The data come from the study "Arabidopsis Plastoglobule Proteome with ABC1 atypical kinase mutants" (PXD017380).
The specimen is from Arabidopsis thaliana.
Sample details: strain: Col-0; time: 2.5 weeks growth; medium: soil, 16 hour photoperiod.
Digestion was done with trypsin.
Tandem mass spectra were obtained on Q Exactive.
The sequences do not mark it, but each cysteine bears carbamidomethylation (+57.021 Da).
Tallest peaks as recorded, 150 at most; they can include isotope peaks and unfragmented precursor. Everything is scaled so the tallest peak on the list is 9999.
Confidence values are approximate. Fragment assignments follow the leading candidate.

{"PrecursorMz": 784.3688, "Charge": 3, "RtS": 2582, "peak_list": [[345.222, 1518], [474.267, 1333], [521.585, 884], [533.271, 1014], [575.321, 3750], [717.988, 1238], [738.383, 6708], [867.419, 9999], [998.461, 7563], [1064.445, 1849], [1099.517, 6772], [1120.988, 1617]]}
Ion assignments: y3 +AVR 345.222, y4 +E 474.267, y5 +T 575.321, y6 +Y 738.383, y7 +E 867.419, y8 +M 998.461, y9 +T 1099.517, b5 533.271
First choice: GFSQIFDLESQTMEYTEAVR
How sure: fairly confident, 90%
Lower-ranked matches: none in contention
Monoisotopic mass: 2350.0787 Da; Explained intensity: 87%; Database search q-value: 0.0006; Observed mass: 2350.085 Da; Order taken from the database: G1-I5, F6-Q11, A18-R20